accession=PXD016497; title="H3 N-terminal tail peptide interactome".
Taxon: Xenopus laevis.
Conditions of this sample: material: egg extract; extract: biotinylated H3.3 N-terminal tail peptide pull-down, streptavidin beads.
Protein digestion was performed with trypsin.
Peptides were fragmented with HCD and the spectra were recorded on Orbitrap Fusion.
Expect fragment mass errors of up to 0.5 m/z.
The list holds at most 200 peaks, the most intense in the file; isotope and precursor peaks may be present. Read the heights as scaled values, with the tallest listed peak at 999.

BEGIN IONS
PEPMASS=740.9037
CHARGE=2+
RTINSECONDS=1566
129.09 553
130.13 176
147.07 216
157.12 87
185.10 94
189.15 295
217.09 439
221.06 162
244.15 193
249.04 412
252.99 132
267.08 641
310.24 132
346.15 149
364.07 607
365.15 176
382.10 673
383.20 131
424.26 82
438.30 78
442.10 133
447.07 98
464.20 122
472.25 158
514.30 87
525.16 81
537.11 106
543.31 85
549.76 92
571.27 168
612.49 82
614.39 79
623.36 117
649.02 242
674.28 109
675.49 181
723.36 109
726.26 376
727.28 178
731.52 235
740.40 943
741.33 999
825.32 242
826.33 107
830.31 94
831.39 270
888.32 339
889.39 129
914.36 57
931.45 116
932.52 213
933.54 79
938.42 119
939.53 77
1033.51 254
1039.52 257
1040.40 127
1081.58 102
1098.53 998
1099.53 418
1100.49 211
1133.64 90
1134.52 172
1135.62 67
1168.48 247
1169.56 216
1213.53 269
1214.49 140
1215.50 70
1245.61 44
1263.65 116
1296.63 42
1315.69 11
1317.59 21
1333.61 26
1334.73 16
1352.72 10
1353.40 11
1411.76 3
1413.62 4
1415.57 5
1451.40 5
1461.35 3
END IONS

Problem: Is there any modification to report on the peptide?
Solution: The answer is no.

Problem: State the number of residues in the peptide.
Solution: Number of residues: 15.

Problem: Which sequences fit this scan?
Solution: ALKETLVGGSSGFSK 99%

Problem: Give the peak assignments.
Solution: 129.09 = y1-H2O | 147.07 = y1 | 157.12 = a2 | 185.10 = b2 | 217.09 = y2-NH3 | 364.07 = y8++ or y3-NH3 | 424.26 = b4-H2O | 438.30 = y4 | 442.10 = b4 | 525.16 = y5 | 543.31 = b5 | 649.02 = y13++ | 726.26 = y8 | 727.28 = y8 M+1 | 825.32 = y9 | 826.33 = y9 M+1 | 938.42 = y10 | 1039.52 = y11 | 1040.40 = y11 M+1 | 1168.48 = y12 | 1169.56 = y12 M+1 | 1296.63 = y13 | 1317.59 = b14-NH3

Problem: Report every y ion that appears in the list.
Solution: y1, y4, y5, y8, y9, y10, y11, y12 and y13.